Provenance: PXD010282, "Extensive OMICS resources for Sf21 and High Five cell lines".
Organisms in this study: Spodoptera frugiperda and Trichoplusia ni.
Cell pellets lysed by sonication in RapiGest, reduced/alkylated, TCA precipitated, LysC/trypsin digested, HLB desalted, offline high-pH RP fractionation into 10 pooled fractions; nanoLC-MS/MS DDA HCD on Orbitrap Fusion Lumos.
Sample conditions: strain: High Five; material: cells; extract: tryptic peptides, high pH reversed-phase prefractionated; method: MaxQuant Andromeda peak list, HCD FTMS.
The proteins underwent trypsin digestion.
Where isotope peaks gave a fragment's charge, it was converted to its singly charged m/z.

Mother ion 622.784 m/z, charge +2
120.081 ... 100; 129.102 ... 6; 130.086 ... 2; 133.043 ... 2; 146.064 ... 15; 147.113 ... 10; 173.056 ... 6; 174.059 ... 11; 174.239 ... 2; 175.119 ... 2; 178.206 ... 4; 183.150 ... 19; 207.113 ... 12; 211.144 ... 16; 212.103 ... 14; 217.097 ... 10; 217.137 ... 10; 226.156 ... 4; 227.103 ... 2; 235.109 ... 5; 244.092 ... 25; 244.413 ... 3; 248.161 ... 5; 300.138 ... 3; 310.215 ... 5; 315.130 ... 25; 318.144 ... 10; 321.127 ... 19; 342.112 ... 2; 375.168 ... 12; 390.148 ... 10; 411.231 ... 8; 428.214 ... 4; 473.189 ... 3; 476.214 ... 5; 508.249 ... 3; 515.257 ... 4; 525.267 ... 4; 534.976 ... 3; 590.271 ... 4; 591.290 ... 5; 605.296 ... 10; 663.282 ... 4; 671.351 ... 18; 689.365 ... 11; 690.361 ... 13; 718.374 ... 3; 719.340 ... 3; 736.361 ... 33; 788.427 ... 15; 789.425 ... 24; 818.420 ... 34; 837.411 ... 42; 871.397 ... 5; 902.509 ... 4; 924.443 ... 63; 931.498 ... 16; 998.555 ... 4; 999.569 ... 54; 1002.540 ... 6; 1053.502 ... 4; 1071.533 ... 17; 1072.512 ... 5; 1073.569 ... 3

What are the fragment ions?
147.113 [y1]; 248.161 [y2]; 525.267 [y4]; 736.361 [y6]; 837.411 [y7]; 924.443 [y8]; 174.059 [b1]; 321.127 [b2]; 129.102 [y1-H2O]; 130.086 [y1-NH3]; 605.296 [y5-NH3]; 719.340 [y6-NH3]; 1053.502 [y9-H2O]; 390.148 [b3-H2O]; 146.064 [a1]; 207.113 [FS-CO internal]; 212.103 [NP internal]; 217.097 [FS-H2O internal]; 235.109 [FS internal]; 375.168 [PNY internal]; 476.214 [PNYT internal]; 120.081 [F immonium]

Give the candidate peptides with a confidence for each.
* [+42.0106]-MFSTNPNYTK (prob. 99%)

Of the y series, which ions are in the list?
y1, y2, y4, y6, y7 and y8.

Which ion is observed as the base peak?
The peak at m/z 120.081 is the ion F immonium, which here means the immonium ion of phenylalanine.

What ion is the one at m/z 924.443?
At m/z 924.443 the ion is y8, which denotes the last 8 residues (STNPNYTK), charge 1+.

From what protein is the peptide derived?
IST1 homolog (LOC118280929, A0A9R0DJP3, Spodoptera frugiperda), residues 1 to 10; number of other genes with the same peptide: 2.